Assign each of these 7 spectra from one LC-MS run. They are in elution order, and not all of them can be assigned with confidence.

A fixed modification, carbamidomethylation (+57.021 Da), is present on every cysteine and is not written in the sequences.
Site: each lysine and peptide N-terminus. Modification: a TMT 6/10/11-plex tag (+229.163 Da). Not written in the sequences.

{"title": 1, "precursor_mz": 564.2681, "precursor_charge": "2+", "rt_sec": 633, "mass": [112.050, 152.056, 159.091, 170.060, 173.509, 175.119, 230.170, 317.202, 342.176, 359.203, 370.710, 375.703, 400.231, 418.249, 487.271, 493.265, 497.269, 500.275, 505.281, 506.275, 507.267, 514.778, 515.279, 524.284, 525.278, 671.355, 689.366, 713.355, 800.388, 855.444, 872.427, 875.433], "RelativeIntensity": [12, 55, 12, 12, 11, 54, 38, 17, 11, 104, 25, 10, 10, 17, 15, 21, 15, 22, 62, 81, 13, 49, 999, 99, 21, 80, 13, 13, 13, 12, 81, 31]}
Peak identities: 175.119 -> y1 +R, 359.203 -> y3 +PS, 317.202 -> b1 +S, 418.249 -> b2 +T, 505.281 -> b3 +S, 342.176 -> y3-NH3, 525.278 -> y5-H3PO4, 713.355 -> y7-H3PO4, 487.271 -> b3-H2O, 671.355 -> b5-H3PO4, 855.444 -> b7-H3PO4, 515.279 -> prec-H3PO4^2, 230.170 -> tag ion
Likeliest peptide: STSPS(+79.97)PSR
Conf.: near certain, 98%
Competing matches: none close
Modified residues: phosphorylation on S5
Precursor mass error: -0.5 ppm
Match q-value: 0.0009
Neutral mass: 1126.522 Da

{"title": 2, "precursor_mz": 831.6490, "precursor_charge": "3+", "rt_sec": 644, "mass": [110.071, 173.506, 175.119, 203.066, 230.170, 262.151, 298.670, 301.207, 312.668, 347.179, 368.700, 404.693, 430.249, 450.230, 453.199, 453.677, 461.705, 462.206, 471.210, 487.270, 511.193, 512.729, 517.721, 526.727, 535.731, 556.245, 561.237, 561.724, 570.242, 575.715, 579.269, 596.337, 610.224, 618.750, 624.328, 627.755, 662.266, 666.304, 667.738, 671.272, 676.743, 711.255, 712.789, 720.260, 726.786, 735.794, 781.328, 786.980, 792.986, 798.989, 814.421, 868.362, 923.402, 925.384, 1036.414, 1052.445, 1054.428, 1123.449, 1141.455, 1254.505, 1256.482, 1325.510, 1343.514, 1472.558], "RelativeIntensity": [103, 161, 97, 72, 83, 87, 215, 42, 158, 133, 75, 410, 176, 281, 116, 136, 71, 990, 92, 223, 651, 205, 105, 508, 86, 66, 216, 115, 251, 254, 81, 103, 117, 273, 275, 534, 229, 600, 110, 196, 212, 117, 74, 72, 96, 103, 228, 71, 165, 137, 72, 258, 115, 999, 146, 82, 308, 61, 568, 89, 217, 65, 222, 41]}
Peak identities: 175.119 -> y1 +R, 262.151 -> y2 +S, 450.230 -> y4 +ST, 579.269 -> y5 +E, 666.304 -> y6 +S, 781.328 -> y7 +D, 868.362 -> y8 +S, 925.384 -> y9 +G, 1054.428 -> y10 +E, 1141.455 -> y11 +S, 1256.482 -> y12 +D, 1343.514 -> y13 +S, 1472.558 -> y14 +E, 301.207 -> b1 +A, 430.249 -> b2 +E, 487.270 -> b3 +G, 624.328 -> b4 +H, 312.668 -> b4^2, 453.677 -> b6^2 +S(+79.97)D, 511.193 -> b7^2 +D, 575.715 -> b8^2 +E, 676.743 -> b10^2 +SD, 720.260 -> b11^2 +S, 1036.414 -> y10-H2O, 1123.449 -> y11-H2O, 1325.510 -> y13-H2O, 347.179 -> b5-H3PO4^2, 404.693 -> b6-H3PO4^2, 923.402 -> b7-H3PO4, 462.206 -> b7-H3PO4^2, 1052.445 -> b8-H3PO4, 526.727 -> b8-H3PO4^2, 570.242 -> b9-H3PO4^2, 610.224 -> b9-H2O^2, 1254.505 -> b10-H3PO4, 627.755 -> b10-H3PO4^2, 667.738 -> b10-H2O^2, 671.272 -> b11-H3PO4^2, 711.255 -> b11-H2O^2, 735.794 -> b12-H3PO4^2, 596.337 -> a4, 798.989 -> prec-H3PO4^3, 203.066 -> int. SD, 110.071 -> immonium H, 230.170 -> tag ion
Likeliest peptide: AEGHS(+79.97)DDESDSEGSDSESTSR
Conf.: near certain, 99%
Competing matches: none close
Modified residues: phosphorylation on S5
Precursor mass error: -1.9 ppm
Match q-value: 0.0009
Neutral mass: 2491.925 Da

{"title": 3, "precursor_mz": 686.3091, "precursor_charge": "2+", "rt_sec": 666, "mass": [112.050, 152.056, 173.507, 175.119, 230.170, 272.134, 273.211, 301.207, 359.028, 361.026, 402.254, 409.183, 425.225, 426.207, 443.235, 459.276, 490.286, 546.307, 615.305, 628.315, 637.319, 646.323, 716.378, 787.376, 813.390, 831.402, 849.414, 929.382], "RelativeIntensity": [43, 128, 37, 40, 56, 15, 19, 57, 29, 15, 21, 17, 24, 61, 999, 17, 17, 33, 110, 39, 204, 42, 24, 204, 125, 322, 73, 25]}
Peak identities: 175.119 -> y1 +R, 443.235 -> y4 +PGN, 301.207 -> b1 +A, 402.254 -> b2 +T, 459.276 -> b3 +G, 546.307 -> b4 +S, 929.382 -> b7 +TS(+79.97)D, 272.134 -> y2-NH3, 425.225 -> y4-H2O, 426.207 -> y4-NH3, 716.378 -> b6-H3PO4, 831.402 -> b7-H3PO4, 273.211 -> a1, 637.319 -> prec-H3PO4^2, 230.170 -> tag ion
Likeliest peptide: ATGSTS(+79.97)DPGNR
Conf.: likely, 65%
Competing matches: ATGST(+79.97)SDPGNR - long shot, 30%
The doubt is over which residue is modified.
Neutral mass: 1370.604 Da

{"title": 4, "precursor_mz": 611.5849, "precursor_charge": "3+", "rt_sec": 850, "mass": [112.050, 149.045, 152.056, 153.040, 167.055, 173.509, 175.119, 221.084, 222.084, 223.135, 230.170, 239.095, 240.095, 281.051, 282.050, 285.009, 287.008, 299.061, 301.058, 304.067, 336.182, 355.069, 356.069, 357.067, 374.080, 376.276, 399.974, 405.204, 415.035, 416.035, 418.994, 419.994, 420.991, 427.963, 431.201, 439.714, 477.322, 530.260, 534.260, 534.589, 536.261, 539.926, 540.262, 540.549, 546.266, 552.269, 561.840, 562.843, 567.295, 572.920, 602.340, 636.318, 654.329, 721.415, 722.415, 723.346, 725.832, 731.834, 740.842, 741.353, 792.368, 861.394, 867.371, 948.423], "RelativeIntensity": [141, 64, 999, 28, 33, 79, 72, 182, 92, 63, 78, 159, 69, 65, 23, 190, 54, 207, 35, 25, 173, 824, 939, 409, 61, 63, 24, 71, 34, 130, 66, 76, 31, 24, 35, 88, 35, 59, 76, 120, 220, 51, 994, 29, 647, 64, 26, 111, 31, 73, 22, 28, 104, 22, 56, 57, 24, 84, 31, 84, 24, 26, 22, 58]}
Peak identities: 175.119 -> y1 +R, 223.135 -> y3^2 +RN, 336.182 -> y5^2 +PE, 567.295 -> b3 +SYS, 654.329 -> b4 +S, 741.353 -> b5 +S, 636.318 -> b4-H2O, 723.346 -> b5-H2O, 230.170 -> tag ion
Likeliest peptide: SYSSSSS(+79.97)S(+79.97)PERNR
Conf.: long shot, 20%
Competing matches: SYSSSS(+79.97)SS(+79.97)PERNR - long shot, 15%; SYSS(+79.97)SSS(+79.97)SPERNR - long shot, 10%; SYSS(+79.97)SS(+79.97)SSPERNR - long shot, 5%
The doubt is over which residue is modified.
Neutral mass: 1831.733 Da

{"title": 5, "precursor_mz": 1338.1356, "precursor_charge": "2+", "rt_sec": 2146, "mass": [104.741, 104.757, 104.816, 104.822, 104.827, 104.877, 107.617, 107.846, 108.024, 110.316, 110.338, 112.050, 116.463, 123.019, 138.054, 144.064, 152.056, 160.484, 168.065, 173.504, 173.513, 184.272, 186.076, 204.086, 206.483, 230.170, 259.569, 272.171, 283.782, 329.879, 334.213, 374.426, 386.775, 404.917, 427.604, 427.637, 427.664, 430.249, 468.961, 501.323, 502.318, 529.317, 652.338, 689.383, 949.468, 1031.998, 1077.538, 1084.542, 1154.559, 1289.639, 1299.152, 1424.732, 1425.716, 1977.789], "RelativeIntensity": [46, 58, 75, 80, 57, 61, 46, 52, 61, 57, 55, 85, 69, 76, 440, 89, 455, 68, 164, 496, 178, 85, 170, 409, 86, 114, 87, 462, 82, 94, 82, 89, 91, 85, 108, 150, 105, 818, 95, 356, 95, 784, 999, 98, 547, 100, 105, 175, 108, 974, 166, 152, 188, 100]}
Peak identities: 272.171 -> y2 +PR, 652.338 -> y6, 949.468 -> y9 +PAE, 1077.538 -> y10 +Q, 1424.732 -> y13 +PHL, 430.249 -> b2 +AE, 529.317 -> b3 +V, 1084.542 -> b10, 501.323 -> a3, 230.170 -> tag ion
Likeliest peptide: AEVPGATGGDS(+79.97)PHLQPAEPPGEPR
Conf.: very likely, 90%
Competing matches: none close
Modified residues: phosphorylation on S11
Precursor mass error: -0.9 ppm
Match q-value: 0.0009
Neutral mass: 2674.257 Da

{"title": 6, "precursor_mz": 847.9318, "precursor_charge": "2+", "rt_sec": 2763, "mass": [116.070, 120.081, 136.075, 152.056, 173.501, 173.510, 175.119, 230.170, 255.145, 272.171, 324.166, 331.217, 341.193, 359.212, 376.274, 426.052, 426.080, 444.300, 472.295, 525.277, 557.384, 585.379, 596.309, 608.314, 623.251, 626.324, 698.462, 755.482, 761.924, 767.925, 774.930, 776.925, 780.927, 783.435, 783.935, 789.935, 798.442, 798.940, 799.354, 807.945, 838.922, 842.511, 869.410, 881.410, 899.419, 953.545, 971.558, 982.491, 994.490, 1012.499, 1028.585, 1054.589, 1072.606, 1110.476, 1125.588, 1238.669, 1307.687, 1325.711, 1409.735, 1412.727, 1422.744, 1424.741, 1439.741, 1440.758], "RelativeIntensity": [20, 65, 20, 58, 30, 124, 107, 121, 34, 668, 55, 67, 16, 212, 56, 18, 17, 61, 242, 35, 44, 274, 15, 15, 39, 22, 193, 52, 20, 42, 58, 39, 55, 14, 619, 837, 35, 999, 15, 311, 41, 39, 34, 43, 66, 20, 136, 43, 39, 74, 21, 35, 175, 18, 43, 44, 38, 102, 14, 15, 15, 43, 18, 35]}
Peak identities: 175.119 -> y1 +R, 272.171 -> y2 +P, 623.251 -> y5 +PSS(+79.97), 1110.476 -> y10, 359.212 -> b1 +E, 472.295 -> b2 +L, 585.379 -> b3 +I, 698.462 -> b4 +L, 755.482 -> b5 +G, 842.511 -> b6 +S, 971.558 -> b7 +E, 1072.606 -> b8 +T, 255.145 -> y2-NH3, 341.193 -> y3-H3PO4, 525.277 -> y5-H3PO4, 626.324 -> y6-H3PO4, 899.419 -> y9-H3PO4, 1012.499 -> y10-H3PO4, 1125.588 -> y11-H3PO4, 953.545 -> b7-H2O, 1054.589 -> b8-H2O, 1238.669 -> b10-H2O, 1325.711 -> b11-H3PO4, 331.217 -> a1, 444.300 -> a2, 557.384 -> a3, 798.940 -> prec-H3PO4^2, 838.922 -> prec-H2O^2, 230.170 -> tag ion
Likeliest peptide: ELILGSETPSS(+79.97)PR
Conf.: near certain, 98%
Competing matches: none close
Modified residues: phosphorylation on S11
Precursor mass error: -0.0 ppm
Neutral mass: 1693.849 Da

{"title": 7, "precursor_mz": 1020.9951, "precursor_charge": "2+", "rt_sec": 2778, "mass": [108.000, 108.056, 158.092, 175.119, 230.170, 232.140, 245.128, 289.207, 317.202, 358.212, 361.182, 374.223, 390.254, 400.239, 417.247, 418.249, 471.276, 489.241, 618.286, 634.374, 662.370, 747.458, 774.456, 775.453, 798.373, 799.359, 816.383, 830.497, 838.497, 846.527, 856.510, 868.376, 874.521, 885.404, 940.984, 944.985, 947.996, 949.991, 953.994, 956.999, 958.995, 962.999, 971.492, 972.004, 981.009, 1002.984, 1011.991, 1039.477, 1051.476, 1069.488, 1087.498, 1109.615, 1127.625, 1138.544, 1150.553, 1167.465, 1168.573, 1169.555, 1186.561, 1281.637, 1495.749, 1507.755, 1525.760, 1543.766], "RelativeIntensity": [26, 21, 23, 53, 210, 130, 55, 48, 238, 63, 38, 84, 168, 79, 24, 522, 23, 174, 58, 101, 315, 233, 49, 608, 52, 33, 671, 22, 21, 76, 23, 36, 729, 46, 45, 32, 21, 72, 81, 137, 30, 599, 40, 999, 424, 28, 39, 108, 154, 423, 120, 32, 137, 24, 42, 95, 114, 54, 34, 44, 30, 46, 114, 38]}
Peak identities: 175.119 -> y1 +R, 232.140 -> y2 +G, 361.182 -> y3 +E, 489.241 -> y4 +Q, 618.286 -> y5 +E, 816.383 -> y7 +PT, 1167.465 -> y10 +PSS(+79.97), 317.202 -> b1 +S, 418.249 -> b2 +T, 662.370 -> b4 +PF, 775.453 -> b5 +I, 874.521 -> b6 +V, 158.092 -> y1-NH3, 798.373 -> y7-H2O, 799.359 -> y7-NH3, 885.404 -> y8-H3PO4, 1069.488 -> y10-H3PO4, 1281.637 -> y12-H3PO4, 1525.760 -> y14-H3PO4, 400.239 -> b2-H2O, 856.510 -> b6-H2O, 1127.625 -> b9-H3PO4, 289.207 -> a1, 390.254 -> a2, 634.374 -> a4, 747.458 -> a5, 846.527 -> a6, 972.004 -> prec-H3PO4^2, 1011.991 -> prec-H2O^2, 245.128 -> int. PF, 358.212 -> int. PFI, 230.170 -> tag ion
Likeliest peptide: STPFIVPSS(+79.97)PTEQEGR
Conf.: very likely, 95%
Competing matches: none close
Modified residues: phosphorylation on S9
Precursor mass error: -0.6 ppm
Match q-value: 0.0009
Neutral mass: 2039.976 Da

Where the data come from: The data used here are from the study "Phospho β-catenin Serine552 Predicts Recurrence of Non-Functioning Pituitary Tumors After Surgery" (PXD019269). Species: Homo sapiens. Experimental condition: material: pituitary tumour tissue; clinical group: non-functioning pituitary tumour; extract: TiO2 phosphopeptide enrichment; tmt channels: non-invasive/non-recurrent (126), invasive (127, 129), recurrent (130); fraction: bRPLC fraction 3. Proteins were subjected to digestion with trypsin. The fragmentation method was HCD, and the measurements were made on LTQ Orbitrap.